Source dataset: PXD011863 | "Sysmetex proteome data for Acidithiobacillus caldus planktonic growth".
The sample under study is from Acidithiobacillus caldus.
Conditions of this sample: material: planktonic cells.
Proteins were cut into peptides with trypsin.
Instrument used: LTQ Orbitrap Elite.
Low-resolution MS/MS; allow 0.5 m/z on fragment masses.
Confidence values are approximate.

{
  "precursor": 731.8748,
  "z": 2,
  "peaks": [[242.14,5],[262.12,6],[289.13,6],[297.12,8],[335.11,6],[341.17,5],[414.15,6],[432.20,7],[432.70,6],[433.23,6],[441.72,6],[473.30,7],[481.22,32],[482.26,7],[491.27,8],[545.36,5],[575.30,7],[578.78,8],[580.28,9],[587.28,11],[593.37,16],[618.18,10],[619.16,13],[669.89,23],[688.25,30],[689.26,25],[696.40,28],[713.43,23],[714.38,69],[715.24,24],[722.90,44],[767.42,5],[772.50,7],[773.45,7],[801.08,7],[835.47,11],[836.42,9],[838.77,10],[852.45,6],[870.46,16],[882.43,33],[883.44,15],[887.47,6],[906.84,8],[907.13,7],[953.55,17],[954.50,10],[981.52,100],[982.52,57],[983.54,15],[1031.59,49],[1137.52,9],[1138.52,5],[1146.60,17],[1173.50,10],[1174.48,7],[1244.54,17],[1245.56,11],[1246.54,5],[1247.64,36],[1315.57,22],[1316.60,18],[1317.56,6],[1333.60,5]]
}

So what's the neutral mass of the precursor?
Neutral mass = 2 × (m/z − 1.00728) = 1461.735 Da.

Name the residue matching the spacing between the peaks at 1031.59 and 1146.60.
The interval measures 115.01 and matches aspartate (D), residue mass 115.03.

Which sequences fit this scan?
1) SQTDPVEIGEFLK (confidence 99%)

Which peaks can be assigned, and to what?
  242.14 y2-H2O
  289.13 a3
  414.15 b4-H2O
  432.20 b4
  575.30 y5-H2O
  593.37 y5
  688.25 y12²⁺
  722.90 p-H2O²⁺
  835.47 y7
  852.45 b8-H2O
  870.46 b8
  1031.59 y9
  1146.60 y10
  1247.64 y11

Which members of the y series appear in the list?
y5, y7, y9, y10, y11 and y12.